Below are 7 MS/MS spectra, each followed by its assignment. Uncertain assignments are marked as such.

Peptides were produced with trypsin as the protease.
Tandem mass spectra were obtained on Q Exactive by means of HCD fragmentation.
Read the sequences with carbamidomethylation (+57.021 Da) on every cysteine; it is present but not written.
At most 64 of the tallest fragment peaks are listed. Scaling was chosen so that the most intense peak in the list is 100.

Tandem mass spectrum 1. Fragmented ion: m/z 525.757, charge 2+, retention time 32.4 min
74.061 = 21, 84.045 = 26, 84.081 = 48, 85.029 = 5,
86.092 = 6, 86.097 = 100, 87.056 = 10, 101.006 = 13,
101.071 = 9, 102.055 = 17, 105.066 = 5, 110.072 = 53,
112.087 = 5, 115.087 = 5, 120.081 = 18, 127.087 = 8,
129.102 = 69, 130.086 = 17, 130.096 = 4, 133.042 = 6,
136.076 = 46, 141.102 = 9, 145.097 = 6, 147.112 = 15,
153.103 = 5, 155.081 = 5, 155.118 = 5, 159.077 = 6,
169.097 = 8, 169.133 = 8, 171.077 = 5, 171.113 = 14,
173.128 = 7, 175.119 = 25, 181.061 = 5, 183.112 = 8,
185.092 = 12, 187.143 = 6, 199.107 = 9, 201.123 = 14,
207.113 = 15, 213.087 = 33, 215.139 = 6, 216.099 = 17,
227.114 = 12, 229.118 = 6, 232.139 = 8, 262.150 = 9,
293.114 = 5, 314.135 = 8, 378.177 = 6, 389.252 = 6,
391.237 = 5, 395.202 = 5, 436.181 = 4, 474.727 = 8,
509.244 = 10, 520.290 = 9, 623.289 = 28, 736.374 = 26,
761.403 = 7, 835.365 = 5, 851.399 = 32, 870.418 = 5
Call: TPDLNNYGR with an M+1 precursor
Assignment confidence: 0.99
Modifications: none; Formula: C44H68N14O16; Observed mass: 1049.499 Da (M+1 peak)
Fragment matches:
74.061 = 21 <a1>, 84.045 = 26 <?>, 84.081 = 48 <?>, 85.029 = 5 <?>,
86.092 = 6 <?>, 86.097 = 100 <imm L/I>, 87.056 = 10 <imm N>, 101.006 = 13 <?>,
101.071 = 9 <?>, 102.055 = 17 <?>, 105.066 = 5 <?>, 110.072 = 53 <?>,
112.087 = 5 <imm R-NH3>, 115.087 = 5 <?>, 120.081 = 18 <?>, 127.087 = 8 <?>,
129.102 = 69 <?>, 130.086 = 17 <?>, 130.096 = 4 <?>, 133.042 = 6 <?>,
136.076 = 46 <imm Y>, 141.102 = 9 <?>, 145.097 = 6 <?>, 147.112 = 15 <?>,
153.103 = 5 <?>, 155.081 = 5 <?>, 155.118 = 5 <?>, 159.077 = 6 <?>,
169.097 = 8 <?>, 169.133 = 8 <?>, 171.077 = 5 <?>, 171.113 = 14 <a2>,
173.128 = 7 <?>, 175.119 = 25 <y1>, 181.061 = 5 <?>, 183.112 = 8 <?>,
185.092 = 12 <?>, 187.143 = 6 <?>, 199.107 = 9 <b2>, 201.123 = 14 <?>,
207.113 = 15 <?>, 213.087 = 33 <?>, 215.139 = 6 <?>, 216.099 = 17 <?>,
227.114 = 12 <?>, 229.118 = 6 <?>, 232.139 = 8 <y2>, 262.150 = 9 <?>,
293.114 = 5 <?>, 314.135 = 8 <b3>, 378.177 = 6 <y3-NH3>, 389.252 = 6 <?>,
391.237 = 5 <?>, 395.202 = 5 <y3>, 436.181 = 4 <?>, 474.727 = 8 <y8^2>,
509.244 = 10 <y4>, 520.290 = 9 <?>, 623.289 = 28 <y5>, 736.374 = 26 <y6>,
761.403 = 7 <?>, 835.365 = 5 <?>, 851.399 = 32 <y7>, 870.418 = 5 <?>

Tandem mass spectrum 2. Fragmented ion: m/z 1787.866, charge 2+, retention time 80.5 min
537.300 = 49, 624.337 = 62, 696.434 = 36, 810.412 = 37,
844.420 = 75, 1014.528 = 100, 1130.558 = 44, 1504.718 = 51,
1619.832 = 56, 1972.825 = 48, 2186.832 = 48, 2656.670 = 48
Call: GDYKPNVNEQPGSASVVQSISSSLN[Deamidated]GIGYSGIGYK with an M+1 precursor
Assignment confidence: 0.50
Alternative assignments: none of these, probability 0.50
Observed mass: 3573.717 Da (M+1 peak)
Fragment matches:
537.300 = 49 <y5>, 624.337 = 62 <y6>, 696.434 = 36 <?>, 810.412 = 37 <?>,
844.420 = 75 <y8>, 1014.528 = 100 <y10>, 1130.558 = 44 <?>, 1504.718 = 51 <?>,
1619.832 = 56 <y32^2>, 1972.825 = 48 <?>, 2186.832 = 48 <?>, 2656.670 = 48 <?>

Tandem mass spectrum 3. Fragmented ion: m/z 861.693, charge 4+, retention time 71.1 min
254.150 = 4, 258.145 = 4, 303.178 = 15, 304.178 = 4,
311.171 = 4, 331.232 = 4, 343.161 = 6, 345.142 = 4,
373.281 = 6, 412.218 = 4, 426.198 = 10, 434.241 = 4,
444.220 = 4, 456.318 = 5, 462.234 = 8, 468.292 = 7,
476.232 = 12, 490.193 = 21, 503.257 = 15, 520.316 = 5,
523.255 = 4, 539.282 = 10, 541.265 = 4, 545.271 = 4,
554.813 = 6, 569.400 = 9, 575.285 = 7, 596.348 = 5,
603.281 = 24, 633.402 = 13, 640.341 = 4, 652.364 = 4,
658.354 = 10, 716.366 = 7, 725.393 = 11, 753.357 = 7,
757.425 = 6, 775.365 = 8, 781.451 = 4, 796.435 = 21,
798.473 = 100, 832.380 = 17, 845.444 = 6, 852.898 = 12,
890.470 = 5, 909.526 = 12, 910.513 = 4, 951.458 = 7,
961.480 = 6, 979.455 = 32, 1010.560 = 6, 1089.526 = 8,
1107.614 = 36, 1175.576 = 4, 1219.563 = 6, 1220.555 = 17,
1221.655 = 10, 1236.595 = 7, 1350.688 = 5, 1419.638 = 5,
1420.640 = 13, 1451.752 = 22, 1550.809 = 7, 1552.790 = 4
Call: unassigned
Observed mass: 3442.743 Da

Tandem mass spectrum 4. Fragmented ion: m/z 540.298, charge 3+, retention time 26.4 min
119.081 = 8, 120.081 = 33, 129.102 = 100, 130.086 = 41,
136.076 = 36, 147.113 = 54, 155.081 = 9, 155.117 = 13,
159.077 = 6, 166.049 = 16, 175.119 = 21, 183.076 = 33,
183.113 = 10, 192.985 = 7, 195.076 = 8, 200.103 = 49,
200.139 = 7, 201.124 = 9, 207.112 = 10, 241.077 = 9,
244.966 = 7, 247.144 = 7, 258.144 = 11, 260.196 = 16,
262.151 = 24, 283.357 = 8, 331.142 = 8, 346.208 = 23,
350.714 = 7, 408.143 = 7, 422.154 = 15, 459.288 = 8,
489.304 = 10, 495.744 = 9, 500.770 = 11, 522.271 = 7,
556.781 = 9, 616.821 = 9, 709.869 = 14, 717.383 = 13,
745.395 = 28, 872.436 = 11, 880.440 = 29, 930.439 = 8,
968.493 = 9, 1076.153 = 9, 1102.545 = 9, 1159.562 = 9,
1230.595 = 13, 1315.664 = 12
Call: KASVERDTLETQIK with an M+1 precursor
Assignment confidence: 0.99
Modifications: none; Formula: C68H120N20O25; Observed mass: 1617.872 Da (M+1 peak)
Fragment matches:
119.081 = 8 <?>, 120.081 = 33 <?>, 129.102 = 100 <y1-H2O>, 130.086 = 41 <y1-NH3>,
136.076 = 36 <?>, 147.113 = 54 <y1>, 155.081 = 9 <?>, 155.117 = 13 <?>,
159.077 = 6 <?>, 166.049 = 16 <?>, 175.119 = 21 <?>, 183.076 = 33 <?>,
183.113 = 10 <b2-NH3>, 192.985 = 7 <?>, 195.076 = 8 <?>, 200.103 = 49 <?>,
200.139 = 7 <b2>, 201.124 = 9 <?>, 207.112 = 10 <?>, 241.077 = 9 <?>,
244.966 = 7 <?>, 247.144 = 7 <?>, 258.144 = 11 <b5^2>, 260.196 = 16 <y2>,
262.151 = 24 <?>, 283.357 = 8 <?>, 331.142 = 8 <?>, 346.208 = 23 <?>,
350.714 = 7 <?>, 408.143 = 7 <?>, 422.154 = 15 <?>, 459.288 = 8 <?>,
489.304 = 10 <y4>, 495.744 = 9 <?>, 500.770 = 11 <b9^2>, 522.271 = 7 <?>,
556.781 = 9 <b10-NH3^2>, 616.821 = 9 <y10^2>, 709.869 = 14 <y12^2>, 717.383 = 13 <?>,
745.395 = 28 <y13^2>, 872.436 = 11 <?>, 880.440 = 29 <?>, 930.439 = 8 <?>,
968.493 = 9 <?>, 1076.153 = 9 <?>, 1102.545 = 9 <?>, 1159.562 = 9 <?>,
1230.595 = 13 <?>, 1315.664 = 12 <?>

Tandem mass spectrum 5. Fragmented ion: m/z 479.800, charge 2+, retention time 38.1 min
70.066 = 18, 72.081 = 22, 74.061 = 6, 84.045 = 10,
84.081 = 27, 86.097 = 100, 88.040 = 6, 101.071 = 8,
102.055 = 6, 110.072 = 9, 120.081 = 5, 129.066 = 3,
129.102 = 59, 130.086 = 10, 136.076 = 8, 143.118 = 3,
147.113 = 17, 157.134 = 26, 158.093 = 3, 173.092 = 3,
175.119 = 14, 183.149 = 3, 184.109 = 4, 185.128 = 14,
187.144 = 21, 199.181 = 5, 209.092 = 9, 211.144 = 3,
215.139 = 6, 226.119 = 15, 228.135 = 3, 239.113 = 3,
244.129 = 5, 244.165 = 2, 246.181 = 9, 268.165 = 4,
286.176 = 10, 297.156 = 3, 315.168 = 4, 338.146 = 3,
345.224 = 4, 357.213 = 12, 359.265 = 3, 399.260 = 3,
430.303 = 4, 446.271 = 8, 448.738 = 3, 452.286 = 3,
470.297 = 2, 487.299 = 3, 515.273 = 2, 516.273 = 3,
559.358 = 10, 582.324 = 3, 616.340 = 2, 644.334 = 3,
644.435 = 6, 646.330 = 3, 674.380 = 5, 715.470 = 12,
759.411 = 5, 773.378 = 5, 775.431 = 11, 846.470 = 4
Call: DKATIAIVK
Assignment confidence: 0.99
Modifications: none; Formula: C43H79N11O13; Observed mass: 957.585 Da; Termini: one end was not made by the enzyme
Fragment matches:
70.066 = 18 <?>, 72.081 = 22 <imm V>, 74.061 = 6 <imm T>, 84.045 = 10 <?>,
84.081 = 27 <imm K-NH3>, 86.097 = 100 <imm L/I>, 88.040 = 6 <a1>, 101.071 = 8 <?>,
102.055 = 6 <?>, 110.072 = 9 <?>, 120.081 = 5 <?>, 129.066 = 3 <?>,
129.102 = 59 <y1-H2O>, 130.086 = 10 <y1-NH3>, 136.076 = 8 <?>, 143.118 = 3 <?>,
147.113 = 17 <y1>, 157.134 = 26 <?>, 158.093 = 3 <?>, 173.092 = 3 <?>,
175.119 = 14 <?>, 183.149 = 3 <?>, 184.109 = 4 <?>, 185.128 = 14 <?>,
187.144 = 21 <?>, 199.181 = 5 <?>, 209.092 = 9 <?>, 211.144 = 3 <?>,
215.139 = 6 <?>, 226.119 = 15 <b2-H2O>, 228.135 = 3 <?>, 239.113 = 3 <?>,
244.129 = 5 <b2>, 244.165 = 2 <?>, 246.181 = 9 <y2>, 268.165 = 4 <int ATI-H2O>,
286.176 = 10 <int ATI>, 297.156 = 3 <b3-H2O>, 315.168 = 4 <b3>, 338.146 = 3 <?>,
345.224 = 4 <?>, 357.213 = 12 <b7^2>, 359.265 = 3 <y3>, 399.260 = 3 <int TIAI>,
430.303 = 4 <y4>, 446.271 = 8 <?>, 448.738 = 3 <?>, 452.286 = 3 <?>,
470.297 = 2 <?>, 487.299 = 3 <?>, 515.273 = 2 <?>, 516.273 = 3 <?>,
559.358 = 10 <?>, 582.324 = 3 <b6-H2O>, 616.340 = 2 <?>, 644.334 = 3 <?>,
644.435 = 6 <y6>, 646.330 = 3 <?>, 674.380 = 5 <?>, 715.470 = 12 <y7>,
759.411 = 5 <?>, 773.378 = 5 <?>, 775.431 = 11 <?>, 846.470 = 4 <?>

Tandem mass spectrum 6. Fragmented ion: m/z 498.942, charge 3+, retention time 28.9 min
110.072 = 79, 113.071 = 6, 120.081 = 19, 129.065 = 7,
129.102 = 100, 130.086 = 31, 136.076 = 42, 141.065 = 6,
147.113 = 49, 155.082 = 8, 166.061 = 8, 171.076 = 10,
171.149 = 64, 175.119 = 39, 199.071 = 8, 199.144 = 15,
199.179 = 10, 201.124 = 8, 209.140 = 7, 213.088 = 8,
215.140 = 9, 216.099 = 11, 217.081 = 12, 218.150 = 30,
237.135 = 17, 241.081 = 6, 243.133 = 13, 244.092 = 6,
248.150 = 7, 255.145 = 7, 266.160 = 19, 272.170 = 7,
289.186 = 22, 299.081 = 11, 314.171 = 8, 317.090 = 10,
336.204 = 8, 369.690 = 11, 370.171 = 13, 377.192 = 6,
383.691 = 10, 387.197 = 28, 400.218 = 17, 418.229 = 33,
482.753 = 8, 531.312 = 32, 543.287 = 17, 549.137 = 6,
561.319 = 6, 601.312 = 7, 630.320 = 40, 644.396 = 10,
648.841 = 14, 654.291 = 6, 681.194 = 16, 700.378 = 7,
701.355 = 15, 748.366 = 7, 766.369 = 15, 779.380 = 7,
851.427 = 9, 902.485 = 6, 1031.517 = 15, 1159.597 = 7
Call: VVHKEED[Methyl]LIEAAK
Assignment confidence: 0.50
Alternative assignments: VVHKEE[Methyl]DLIEAAK, probability 0.35; none of these, probability 0.15
Observed mass: 1493.804 Da
Fragment matches under the best match:
110.072 = 79 <imm H>, 113.071 = 6 <?>, 120.081 = 19 <?>, 129.065 = 7 <?>,
129.102 = 100 <y1-H2O>, 130.086 = 31 <y1-NH3>, 136.076 = 42 <?>, 141.065 = 6 <?>,
147.113 = 49 <y1>, 155.082 = 8 <?>, 166.061 = 8 <?>, 171.076 = 10 <?>,
171.149 = 64 <a2>, 175.119 = 39 <?>, 199.071 = 8 <?>, 199.144 = 15 <b2>,
199.179 = 10 <?>, 201.124 = 8 <y2-NH3>, 209.140 = 7 <int VH-CO>, 213.088 = 8 <?>,
215.140 = 9 <int D[Methyl]L-CO>, 216.099 = 11 <?>, 217.081 = 12 <?>, 218.150 = 30 <y2>,
237.135 = 17 <int VH>, 241.081 = 6 <?>, 243.133 = 13 <int D[Methyl]L>, 244.092 = 6 <?>,
248.150 = 7 <?>, 255.145 = 7 <?>, 266.160 = 19 <y5^2>, 272.170 = 7 <?>,
289.186 = 22 <y3>, 299.081 = 11 <?>, 314.171 = 8 <int IEA>, 317.090 = 10 <?>,
336.204 = 8 <b3>, 369.690 = 11 <?>, 370.171 = 13 <?>, 377.192 = 6 <?>,
383.691 = 10 <?>, 387.197 = 28 <?>, 400.218 = 17 <y4-H2O>, 418.229 = 33 <y4>,
482.753 = 8 <b8^2>, 531.312 = 32 <y5>, 543.287 = 17 <?>, 549.137 = 6 <?>,
561.319 = 6 <?>, 601.312 = 7 <?>, 630.320 = 40 <?>, 644.396 = 10 <y6>,
648.841 = 14 <y11^2>, 654.291 = 6 <?>, 681.194 = 16 <?>, 700.378 = 7 <?>,
701.355 = 15 <?>, 748.366 = 7 <?>, 766.369 = 15 <?>, 779.380 = 7 <?>,
851.427 = 9 <b7>, 902.485 = 6 <y8>, 1031.517 = 15 <y9>, 1159.597 = 7 <?>

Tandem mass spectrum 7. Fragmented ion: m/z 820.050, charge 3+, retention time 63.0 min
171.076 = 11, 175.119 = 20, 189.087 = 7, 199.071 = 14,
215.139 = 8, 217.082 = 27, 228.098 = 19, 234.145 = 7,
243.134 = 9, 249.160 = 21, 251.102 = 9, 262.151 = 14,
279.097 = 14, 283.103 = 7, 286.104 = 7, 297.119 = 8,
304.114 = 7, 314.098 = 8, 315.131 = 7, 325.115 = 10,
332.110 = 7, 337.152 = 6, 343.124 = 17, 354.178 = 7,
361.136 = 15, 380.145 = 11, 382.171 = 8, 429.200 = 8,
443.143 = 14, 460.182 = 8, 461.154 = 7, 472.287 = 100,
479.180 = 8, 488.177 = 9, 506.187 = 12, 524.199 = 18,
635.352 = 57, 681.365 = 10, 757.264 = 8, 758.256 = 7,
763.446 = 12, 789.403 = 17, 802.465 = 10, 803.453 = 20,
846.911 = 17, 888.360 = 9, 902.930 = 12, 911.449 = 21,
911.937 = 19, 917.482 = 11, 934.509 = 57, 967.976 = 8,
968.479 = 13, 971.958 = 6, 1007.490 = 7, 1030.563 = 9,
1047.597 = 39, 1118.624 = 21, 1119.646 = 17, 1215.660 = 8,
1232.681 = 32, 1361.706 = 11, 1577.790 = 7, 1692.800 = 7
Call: GSTDFIEDTEENALNGKYPLSR with an M+2 precursor
Assignment confidence: 0.90
Modifications: none; Formula: C105H162N28O40; Observed mass: 2457.128 Da (M+2 peak)
Fragment matches:
171.076 = 11 <int ST-H2O>, 175.119 = 20 <y1>, 189.087 = 7 <int ST>, 199.071 = 14 <int TD-H2O>,
215.139 = 8 <int IE-CO>, 217.082 = 27 <int TD>, 228.098 = 19 <b3-H2O>, 234.145 = 7 <?>,
243.134 = 9 <int IE>, 249.160 = 21 <?>, 251.102 = 9 <?>, 262.151 = 14 <y2>,
279.097 = 14 <?>, 283.103 = 7 <?>, 286.104 = 7 <int STD-H2O>, 297.119 = 8 <int ENA-H2O>,
304.114 = 7 <int STD>, 314.098 = 8 <?>, 315.131 = 7 <int ENA>, 325.115 = 10 <?>,
332.110 = 7 <?>, 337.152 = 6 <?>, 343.124 = 17 <b4-H2O>, 354.178 = 7 <?>,
361.136 = 15 <b4>, 380.145 = 11 <?>, 382.171 = 8 <?>, 429.200 = 8 <?>,
443.143 = 14 <?>, 460.182 = 8 <?>, 461.154 = 7 <?>, 472.287 = 100 <y4>,
479.180 = 8 <?>, 488.177 = 9 <?>, 506.187 = 12 <?>, 524.199 = 18 <?>,
635.352 = 57 <y5>, 681.365 = 10 <y12^2>, 757.264 = 8 <?>, 758.256 = 7 <?>,
763.446 = 12 <y6>, 789.403 = 17 <?>, 802.465 = 10 <y7-H2O>, 803.453 = 20 <?>,
846.911 = 17 <?>, 888.360 = 9 <?>, 902.930 = 12 <?>, 911.449 = 21 <?>,
911.937 = 19 <?>, 917.482 = 11 <y8-NH3>, 934.509 = 57 <y8>, 967.976 = 8 <?>,
968.479 = 13 <?>, 971.958 = 6 <?>, 1007.490 = 7 <?>, 1030.563 = 9 <y9-NH3>,
1047.597 = 39 <y9>, 1118.624 = 21 <y10>, 1119.646 = 17 <?>, 1215.660 = 8 <y11-NH3>,
1232.681 = 32 <y11>, 1361.706 = 11 <y12>, 1577.790 = 7 <?>, 1692.800 = 7 <?>